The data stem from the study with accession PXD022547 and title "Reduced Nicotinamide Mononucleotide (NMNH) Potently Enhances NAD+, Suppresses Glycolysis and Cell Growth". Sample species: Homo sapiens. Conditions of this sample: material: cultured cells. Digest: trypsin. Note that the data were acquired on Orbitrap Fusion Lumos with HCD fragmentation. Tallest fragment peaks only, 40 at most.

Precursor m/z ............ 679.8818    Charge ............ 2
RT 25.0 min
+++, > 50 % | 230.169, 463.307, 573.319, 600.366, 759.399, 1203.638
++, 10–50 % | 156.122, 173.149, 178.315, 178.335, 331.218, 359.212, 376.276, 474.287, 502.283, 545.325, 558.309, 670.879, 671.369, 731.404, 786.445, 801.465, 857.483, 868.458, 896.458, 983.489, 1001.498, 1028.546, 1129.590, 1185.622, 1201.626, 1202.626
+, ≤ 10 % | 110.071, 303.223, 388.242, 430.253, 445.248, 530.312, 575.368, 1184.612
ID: [TMT6plex]-TGNAWHSK[TMT6plex]
Probability correct: 0.99
Mods: a TMT 6/10/11-plex tag on the N-terminus and a TMT 6/10/11-plex tag on K8
Calculated mass: 1357.7508 Da
Error: -1.3 ppm
Matched intensity: 64%
Bond coverage: 7 of 7
Measured neutral mass: 1357.749 Da
Residues the ladder does not order: none
Peaks accounted for: tag ion 230.169; y2 463.307; y3 600.366; b4 573.319; b5 759.399; y1 376.276; b3 502.283; a5 731.404; b6 896.458; a4 545.325; b1 331.218; y4 786.445; precursor-NH3(2+) 671.369; precursor-H2O(2+) 670.879; y7 1028.546; a6 868.458; b7 983.489; y5 857.483; a3 474.287; immonium H 110.071; b2 388.242; a1 303.223